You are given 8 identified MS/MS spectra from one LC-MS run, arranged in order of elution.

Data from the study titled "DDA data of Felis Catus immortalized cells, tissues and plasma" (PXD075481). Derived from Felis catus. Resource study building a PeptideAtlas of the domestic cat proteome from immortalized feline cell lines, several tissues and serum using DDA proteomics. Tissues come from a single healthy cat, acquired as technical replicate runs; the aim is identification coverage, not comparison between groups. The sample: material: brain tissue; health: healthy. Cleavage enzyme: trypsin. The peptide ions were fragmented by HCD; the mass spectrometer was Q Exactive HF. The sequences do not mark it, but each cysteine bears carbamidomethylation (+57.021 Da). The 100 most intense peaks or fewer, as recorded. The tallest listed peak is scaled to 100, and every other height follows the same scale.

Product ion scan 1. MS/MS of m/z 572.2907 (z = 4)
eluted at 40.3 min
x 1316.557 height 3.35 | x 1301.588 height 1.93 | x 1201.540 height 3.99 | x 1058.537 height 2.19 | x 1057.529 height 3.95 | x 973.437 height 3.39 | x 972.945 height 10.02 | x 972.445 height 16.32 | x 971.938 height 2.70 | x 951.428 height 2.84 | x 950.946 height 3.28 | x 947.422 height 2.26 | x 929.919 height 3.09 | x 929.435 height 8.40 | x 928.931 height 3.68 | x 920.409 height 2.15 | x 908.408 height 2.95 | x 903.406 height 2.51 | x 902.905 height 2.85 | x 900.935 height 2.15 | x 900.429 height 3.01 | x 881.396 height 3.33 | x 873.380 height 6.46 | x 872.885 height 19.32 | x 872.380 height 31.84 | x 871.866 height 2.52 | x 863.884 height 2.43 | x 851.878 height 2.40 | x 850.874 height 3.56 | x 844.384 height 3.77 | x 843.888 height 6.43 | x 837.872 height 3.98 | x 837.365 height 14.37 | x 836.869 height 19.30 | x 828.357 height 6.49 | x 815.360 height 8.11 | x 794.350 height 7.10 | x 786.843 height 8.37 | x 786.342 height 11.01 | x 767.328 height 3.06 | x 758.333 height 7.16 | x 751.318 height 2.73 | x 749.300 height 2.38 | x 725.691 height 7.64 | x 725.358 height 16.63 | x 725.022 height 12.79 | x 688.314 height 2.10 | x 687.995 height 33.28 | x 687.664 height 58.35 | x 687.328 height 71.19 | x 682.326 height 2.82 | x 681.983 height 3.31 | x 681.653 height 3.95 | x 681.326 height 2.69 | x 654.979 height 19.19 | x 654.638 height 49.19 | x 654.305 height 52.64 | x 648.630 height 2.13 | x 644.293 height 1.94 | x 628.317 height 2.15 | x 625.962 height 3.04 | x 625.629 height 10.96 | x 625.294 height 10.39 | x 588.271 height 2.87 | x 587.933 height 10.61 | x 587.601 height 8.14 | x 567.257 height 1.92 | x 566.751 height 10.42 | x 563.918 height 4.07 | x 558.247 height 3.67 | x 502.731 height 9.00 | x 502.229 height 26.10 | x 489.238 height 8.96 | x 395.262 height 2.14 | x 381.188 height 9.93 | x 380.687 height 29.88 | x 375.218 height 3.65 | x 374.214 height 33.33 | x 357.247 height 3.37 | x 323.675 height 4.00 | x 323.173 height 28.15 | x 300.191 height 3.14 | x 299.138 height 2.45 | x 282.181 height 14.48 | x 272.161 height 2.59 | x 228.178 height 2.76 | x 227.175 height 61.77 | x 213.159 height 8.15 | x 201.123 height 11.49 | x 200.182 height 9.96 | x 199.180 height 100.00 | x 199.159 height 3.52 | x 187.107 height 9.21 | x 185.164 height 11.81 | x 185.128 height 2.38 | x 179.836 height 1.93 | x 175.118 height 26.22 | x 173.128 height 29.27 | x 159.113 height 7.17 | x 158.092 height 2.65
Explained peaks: 175.118 y1; 374.214 y3; 489.238 y4; 323.173 y5++; 380.687 y6++; 502.229 y9++; 566.751 y10++; 563.918 y15+++; 587.601 y16+++; 625.294 y17+++; 654.305 y18+++; 687.328 y19+++; 725.022 y20+++; 227.175 b2; 158.092 y1-NH3; 628.317 y5-NH3; 872.380 y7-NH3; 786.342 y14-NH3++; 836.869 y15-NH3++; 928.931 y17-NH3++; 972.445 y18-NH3++; 395.262 b4-H2O; 199.180 a2; 159.113 VS-CO internal; 173.128 SL-CO internal; 185.128 LA internal; 185.164 LV-CO internal; 187.107 VS internal; 201.123 SL internal; 213.159 LV internal; 272.161 SLA internal; 282.181 LVS-H2O internal; 300.191 LVS internal; 200.182 a2 isotope; 228.178 b2 isotope; 323.675 y5++ isotope; 375.218 y3 isotope; 381.188 y6++ isotope; 502.731 y9++ isotope; 567.257 y10++ isotope; 587.933 y16+++ isotope; 588.271 y16+++ 2nd isotope; 625.629 y17+++ isotope; 625.962 y17+++ 2nd isotope; 654.638 y18+++ isotope; 654.979 y18+++ 2nd isotope; 687.664 y19+++ isotope; 687.995 y19+++ 2nd isotope; 725.358 y20+++ isotope; 725.691 y20+++ 2nd isotope; 786.843 y14-NH3++ isotope; 837.365 y15-NH3++ isotope; 837.872 y15-NH3++ 2nd isotope; 873.380 y7-NH3 isotope; 972.945 y18-NH3++ isotope
Match: ILVSLATGNREEGGEDRDQAR
ID confidence: 0.99

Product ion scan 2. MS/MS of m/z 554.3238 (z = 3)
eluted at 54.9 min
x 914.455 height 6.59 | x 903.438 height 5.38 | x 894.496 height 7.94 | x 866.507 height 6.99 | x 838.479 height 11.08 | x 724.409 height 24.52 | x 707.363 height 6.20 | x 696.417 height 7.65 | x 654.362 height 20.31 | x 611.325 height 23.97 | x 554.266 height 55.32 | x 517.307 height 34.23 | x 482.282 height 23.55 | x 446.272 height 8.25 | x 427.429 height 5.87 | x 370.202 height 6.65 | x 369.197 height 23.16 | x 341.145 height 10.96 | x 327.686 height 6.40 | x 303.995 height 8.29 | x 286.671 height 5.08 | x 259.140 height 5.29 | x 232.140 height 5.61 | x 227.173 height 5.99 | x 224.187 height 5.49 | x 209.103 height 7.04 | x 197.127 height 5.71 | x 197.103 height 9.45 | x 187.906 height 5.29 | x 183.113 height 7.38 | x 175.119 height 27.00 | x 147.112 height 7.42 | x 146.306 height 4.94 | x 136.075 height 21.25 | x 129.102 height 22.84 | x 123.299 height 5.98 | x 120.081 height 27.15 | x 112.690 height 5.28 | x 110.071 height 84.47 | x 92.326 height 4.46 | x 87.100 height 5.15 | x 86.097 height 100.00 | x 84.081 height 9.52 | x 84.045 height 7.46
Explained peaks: 175.119 y1; 446.272 y4; 517.307 y5; 654.362 y6; 327.686 y6++; 838.479 y8; 611.325 b6; 724.409 b7; 259.140 y2-NH3; 696.417 a7; 209.103 HA internal; 86.097 immonium L/I; 110.071 immonium H; 87.100 immonium L/I isotope
Match: RPGVSNLVAIHAAVTR
ID confidence: 0.90

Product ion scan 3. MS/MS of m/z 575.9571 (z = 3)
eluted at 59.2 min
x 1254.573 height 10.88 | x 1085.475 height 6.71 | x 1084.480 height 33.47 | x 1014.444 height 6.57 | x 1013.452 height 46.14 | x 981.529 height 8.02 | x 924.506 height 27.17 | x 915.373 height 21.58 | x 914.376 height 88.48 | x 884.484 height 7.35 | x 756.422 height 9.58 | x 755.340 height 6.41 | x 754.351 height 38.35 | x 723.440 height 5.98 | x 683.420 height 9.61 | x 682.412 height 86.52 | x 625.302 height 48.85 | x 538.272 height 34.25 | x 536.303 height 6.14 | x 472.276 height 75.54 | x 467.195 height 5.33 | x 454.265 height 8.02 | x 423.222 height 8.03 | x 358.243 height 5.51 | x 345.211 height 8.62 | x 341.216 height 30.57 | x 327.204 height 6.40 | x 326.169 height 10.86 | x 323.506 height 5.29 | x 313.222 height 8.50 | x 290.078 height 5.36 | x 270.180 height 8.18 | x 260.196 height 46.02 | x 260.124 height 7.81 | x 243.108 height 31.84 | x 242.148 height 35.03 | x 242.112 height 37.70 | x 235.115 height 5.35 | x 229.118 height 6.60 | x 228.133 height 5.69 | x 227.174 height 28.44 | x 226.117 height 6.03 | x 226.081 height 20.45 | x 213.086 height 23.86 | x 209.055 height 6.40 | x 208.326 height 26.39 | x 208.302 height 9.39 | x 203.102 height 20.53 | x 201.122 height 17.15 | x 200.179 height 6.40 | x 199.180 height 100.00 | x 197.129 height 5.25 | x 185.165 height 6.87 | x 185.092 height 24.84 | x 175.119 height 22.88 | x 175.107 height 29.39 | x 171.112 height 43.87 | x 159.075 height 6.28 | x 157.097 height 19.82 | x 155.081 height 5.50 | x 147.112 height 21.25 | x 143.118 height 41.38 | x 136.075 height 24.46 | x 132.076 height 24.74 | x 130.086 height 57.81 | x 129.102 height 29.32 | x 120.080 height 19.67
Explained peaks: 175.119 y1; 538.272 y4; 625.302 y5; 754.351 y6; 914.376 y7; 1013.452 y8; 1084.480 y9; 1254.573 y11; 203.102 b2; 260.124 b3; 472.276 b5; 185.092 b2-H2O; 242.112 b3-H2O; 454.265 b5-H2O; 175.107 a2; 242.148 GLA internal; 270.180 GLV internal; 327.204 GLVG internal; 341.216 VGLA internal; 915.373 y7 isotope; 1085.475 y9 isotope
Match: TTGLVGLAVCESPHER
ID confidence: 0.99

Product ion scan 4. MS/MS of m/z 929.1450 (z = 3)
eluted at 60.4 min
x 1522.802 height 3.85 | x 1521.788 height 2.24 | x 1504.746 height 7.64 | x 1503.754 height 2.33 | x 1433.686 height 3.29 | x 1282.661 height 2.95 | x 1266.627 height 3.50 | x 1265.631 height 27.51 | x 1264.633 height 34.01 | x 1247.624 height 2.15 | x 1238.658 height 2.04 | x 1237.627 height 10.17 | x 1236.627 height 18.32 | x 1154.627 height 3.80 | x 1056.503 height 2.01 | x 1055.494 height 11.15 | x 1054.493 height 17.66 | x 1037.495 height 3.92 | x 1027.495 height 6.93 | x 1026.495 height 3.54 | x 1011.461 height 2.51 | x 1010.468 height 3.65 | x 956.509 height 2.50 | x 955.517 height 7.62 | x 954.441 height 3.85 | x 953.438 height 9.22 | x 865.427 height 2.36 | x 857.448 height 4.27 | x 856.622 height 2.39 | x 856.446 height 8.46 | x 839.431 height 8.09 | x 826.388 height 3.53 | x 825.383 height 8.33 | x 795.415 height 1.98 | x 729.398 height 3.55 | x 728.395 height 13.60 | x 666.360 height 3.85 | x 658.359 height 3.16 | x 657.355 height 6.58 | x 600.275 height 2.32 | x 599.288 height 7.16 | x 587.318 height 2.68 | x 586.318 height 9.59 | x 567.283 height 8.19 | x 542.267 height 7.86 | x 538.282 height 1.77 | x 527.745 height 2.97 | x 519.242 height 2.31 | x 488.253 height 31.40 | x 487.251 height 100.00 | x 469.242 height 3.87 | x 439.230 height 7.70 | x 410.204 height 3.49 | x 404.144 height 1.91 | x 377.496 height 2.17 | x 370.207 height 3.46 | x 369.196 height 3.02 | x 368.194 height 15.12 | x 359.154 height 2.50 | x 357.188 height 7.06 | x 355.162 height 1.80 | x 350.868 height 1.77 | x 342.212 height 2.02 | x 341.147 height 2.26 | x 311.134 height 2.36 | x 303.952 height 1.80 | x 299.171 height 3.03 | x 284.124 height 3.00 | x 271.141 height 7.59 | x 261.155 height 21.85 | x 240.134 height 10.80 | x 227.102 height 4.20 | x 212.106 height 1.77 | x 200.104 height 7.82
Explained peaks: 261.155 y3; 487.251 y5; 586.318 y6; 657.355 y7; 728.395 y8; 856.446 y9; 955.517 y10; 1154.627 y12; 1282.661 y13; 1521.788 y16; 357.188 b3; 542.267 b5; 599.288 b6; 825.383 b8; 953.438 b9; 1054.493 b10; 527.745 b10++; 1264.633 b12; 1503.754 b15; 469.242 y5-H2O; 839.431 y9-NH3; 1504.746 y16-NH3; 519.242 b10-NH3++; 1026.495 a10; 1236.627 a12; 200.104 AQ internal; 227.102 PE internal; 240.134 PAA internal; 271.141 AAQ internal; 284.124 GPE internal; 299.171 AQV internal; 341.147 PEGG internal; 355.162 PEQ internal; 359.154 EQT internal; 368.194 PAAQ internal; 370.207 VQAA internal; 439.230 PAAQA internal; 567.283 PAAQAQ internal; 369.196 PAAQ internal isotope; 488.253 y5 isotope; 587.318 y6 isotope; 658.359 y7 isotope; 729.398 y8 isotope; 826.388 b8 isotope; 857.448 y9 isotope; 954.441 b9 isotope; 1055.494 b10 isotope; 1056.503 b10 2nd isotope; 1237.627 a12 isotope; 1265.631 b12 isotope; 1266.627 b12 2nd isotope; 1522.802 y16 isotope
Match: RAEGQGPEQTPLPAAQAQVQAAVPEGGK
ID confidence: 0.99

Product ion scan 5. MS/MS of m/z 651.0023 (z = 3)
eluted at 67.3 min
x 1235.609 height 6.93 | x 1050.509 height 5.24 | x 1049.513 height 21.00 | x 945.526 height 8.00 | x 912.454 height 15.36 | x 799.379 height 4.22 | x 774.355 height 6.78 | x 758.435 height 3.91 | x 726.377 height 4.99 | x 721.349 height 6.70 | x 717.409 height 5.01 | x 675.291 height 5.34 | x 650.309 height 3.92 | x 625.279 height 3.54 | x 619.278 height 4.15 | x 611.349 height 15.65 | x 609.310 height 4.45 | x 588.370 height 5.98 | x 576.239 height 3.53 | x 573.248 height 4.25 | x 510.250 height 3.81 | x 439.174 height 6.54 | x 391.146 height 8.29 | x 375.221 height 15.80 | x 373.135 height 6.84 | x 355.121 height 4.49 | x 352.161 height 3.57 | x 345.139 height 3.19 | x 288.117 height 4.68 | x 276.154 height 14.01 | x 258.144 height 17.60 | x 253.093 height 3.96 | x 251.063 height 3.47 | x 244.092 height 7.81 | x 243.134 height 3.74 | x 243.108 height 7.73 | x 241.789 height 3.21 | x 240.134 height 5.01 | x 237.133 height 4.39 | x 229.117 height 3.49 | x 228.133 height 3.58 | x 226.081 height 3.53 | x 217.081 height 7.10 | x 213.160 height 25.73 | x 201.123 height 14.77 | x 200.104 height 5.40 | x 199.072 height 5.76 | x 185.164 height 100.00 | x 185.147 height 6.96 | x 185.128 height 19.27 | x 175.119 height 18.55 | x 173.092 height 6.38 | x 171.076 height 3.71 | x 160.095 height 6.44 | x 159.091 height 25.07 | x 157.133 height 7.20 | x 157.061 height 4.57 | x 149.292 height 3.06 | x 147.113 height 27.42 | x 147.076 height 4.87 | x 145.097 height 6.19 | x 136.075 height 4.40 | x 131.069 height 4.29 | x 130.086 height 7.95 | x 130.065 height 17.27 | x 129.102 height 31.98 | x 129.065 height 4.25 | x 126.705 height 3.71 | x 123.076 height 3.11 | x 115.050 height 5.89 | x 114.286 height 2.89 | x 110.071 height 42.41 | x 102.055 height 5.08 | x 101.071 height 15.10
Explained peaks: 147.113 y1; 276.154 y2; 375.221 y3; 611.349 y5; 726.377 y6; 912.454 y7; 1049.513 y8; 1235.609 y10; 213.160 b2; 129.102 y1-H2O; 130.086 y1-NH3; 258.144 y2-H2O; 130.065 y2-NH3++; 609.310 y10-H2O++; 185.164 a2; 199.072 SE-H2O internal; 201.123 LS internal; 217.081 SE internal; 229.117 VE internal; 237.133 VH internal; 243.134 EI internal; 253.093 DH internal; 352.161 DHV internal; 391.146 SSSE internal; 439.174 HWD internal; 102.055 immonium E; 110.071 immonium H; 159.091 immonium W; 160.095 immonium W isotope; 1050.509 y8 isotope
Match: VLSSSEISVHWDHVVEK
ID confidence: 0.99

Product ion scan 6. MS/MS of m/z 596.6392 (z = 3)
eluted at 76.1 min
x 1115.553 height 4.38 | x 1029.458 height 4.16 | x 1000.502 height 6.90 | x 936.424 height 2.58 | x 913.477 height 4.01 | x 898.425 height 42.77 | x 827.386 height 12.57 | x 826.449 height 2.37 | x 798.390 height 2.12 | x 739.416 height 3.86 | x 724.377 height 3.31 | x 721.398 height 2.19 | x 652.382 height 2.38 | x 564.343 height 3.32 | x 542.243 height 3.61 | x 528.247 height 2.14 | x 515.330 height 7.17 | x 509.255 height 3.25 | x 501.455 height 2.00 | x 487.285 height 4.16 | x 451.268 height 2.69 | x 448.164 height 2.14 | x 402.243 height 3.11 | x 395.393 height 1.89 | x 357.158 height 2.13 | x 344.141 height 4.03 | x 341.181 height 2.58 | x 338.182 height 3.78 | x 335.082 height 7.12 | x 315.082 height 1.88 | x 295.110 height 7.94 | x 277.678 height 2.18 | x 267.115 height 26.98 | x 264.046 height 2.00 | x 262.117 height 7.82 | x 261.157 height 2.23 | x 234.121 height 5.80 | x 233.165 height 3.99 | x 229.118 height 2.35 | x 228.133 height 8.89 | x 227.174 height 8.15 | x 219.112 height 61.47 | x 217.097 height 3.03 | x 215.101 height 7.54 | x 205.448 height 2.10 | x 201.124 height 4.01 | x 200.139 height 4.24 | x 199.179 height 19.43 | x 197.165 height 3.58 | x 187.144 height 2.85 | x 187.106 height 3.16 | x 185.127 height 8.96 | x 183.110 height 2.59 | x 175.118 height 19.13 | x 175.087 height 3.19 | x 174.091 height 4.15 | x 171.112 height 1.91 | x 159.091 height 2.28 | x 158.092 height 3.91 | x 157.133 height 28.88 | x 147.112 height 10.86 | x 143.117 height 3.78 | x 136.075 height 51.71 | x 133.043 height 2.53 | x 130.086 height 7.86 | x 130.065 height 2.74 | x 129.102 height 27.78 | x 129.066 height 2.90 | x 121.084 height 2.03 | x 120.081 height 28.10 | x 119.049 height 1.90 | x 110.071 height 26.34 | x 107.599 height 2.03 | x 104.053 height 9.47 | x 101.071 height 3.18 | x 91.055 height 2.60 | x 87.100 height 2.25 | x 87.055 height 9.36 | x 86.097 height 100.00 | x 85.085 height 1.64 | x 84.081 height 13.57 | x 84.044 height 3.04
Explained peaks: 175.118 y1; 402.243 y3; 515.330 y4; 652.382 y5; 739.416 y6; 826.449 y7; 913.477 y8; 1000.502 y9; 1115.553 y10; 185.127 b2; 158.092 y1-NH3; 721.398 y6-H2O; 798.390 b15-H2O++; 157.133 a2; 338.182 SHL internal; 86.097 immonium L/I; 87.055 immonium N; 110.071 immonium H; 120.081 immonium F; 87.100 immonium L/I isotope; 121.084 immonium F isotope
Match: ALNFNLDSSSSHLNLR
ID confidence: 0.99

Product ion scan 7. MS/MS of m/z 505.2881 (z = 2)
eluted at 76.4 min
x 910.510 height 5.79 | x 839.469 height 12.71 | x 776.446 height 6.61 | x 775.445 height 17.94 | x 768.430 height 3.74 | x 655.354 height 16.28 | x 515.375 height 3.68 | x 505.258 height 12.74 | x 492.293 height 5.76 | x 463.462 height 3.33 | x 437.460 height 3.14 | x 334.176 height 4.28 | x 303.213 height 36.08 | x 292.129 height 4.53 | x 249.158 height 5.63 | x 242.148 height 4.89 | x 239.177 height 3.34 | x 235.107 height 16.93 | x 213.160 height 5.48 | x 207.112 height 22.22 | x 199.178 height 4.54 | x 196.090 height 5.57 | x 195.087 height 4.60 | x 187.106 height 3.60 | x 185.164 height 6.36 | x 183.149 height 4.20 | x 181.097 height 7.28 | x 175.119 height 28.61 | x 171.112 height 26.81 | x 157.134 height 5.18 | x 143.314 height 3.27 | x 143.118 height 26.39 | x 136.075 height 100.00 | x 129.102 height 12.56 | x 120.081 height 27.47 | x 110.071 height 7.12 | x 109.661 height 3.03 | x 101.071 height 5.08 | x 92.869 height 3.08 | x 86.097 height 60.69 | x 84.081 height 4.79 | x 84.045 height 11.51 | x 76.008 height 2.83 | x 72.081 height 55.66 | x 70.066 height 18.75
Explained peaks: 175.119 y1; 492.293 y4; 655.354 y5; 768.430 y6; 839.469 y7; 910.510 y8; 171.112 b2; 242.148 b3; 143.118 a2; 207.112 YA-CO internal; 235.107 YA internal; 72.081 immonium V; 86.097 immonium L/I; 120.081 immonium F; 136.075 immonium Y
Match: VAALYAFVR
ID confidence: 0.90

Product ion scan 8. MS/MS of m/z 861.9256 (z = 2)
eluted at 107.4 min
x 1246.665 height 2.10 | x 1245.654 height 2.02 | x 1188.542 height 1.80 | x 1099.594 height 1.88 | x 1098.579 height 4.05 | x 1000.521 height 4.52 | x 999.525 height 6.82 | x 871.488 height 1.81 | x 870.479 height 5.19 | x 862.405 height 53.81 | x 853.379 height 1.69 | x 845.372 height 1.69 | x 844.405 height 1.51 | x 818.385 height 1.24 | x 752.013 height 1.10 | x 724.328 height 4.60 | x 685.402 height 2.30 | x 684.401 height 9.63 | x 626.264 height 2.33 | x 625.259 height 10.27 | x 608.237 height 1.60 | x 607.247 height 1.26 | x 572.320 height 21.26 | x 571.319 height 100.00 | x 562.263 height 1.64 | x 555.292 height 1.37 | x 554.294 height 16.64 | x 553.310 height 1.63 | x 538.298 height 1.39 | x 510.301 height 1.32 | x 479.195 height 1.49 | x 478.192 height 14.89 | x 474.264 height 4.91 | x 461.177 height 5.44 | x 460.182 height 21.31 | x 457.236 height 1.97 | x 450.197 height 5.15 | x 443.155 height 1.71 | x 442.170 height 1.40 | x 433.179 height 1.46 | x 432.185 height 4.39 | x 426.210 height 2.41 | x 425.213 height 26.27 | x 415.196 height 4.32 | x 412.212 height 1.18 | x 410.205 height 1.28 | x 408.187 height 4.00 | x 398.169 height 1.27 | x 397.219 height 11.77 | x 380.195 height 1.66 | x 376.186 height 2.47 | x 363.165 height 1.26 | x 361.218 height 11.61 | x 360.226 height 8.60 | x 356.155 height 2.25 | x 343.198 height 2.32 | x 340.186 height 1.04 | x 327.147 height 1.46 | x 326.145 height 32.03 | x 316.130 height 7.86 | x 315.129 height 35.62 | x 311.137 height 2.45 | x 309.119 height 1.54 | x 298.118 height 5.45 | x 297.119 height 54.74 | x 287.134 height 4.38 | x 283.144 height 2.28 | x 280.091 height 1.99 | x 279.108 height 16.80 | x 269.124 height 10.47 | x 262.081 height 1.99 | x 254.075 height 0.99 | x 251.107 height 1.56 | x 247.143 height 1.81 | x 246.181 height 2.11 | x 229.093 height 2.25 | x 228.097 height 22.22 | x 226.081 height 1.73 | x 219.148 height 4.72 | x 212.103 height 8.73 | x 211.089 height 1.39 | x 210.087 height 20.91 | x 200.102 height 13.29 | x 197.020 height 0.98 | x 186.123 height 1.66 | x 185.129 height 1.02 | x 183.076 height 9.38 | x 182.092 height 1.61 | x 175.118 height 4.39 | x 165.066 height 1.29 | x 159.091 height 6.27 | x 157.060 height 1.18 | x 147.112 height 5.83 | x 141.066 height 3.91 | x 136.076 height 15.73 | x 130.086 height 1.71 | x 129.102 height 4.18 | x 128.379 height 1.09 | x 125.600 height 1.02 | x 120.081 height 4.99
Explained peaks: 147.112 y1; 853.379 y6; 185.129 b2; 343.198 b4; 571.319 b6; 684.401 b7; 870.479 b9; 129.102 y1-H2O; 130.086 y1-NH3; 159.091 immonium W; 572.320 b6 isotope; 685.402 b7 isotope; 871.488 b9 isotope
Match: ALTGIDLSVCTQWMK
ID confidence: 0.85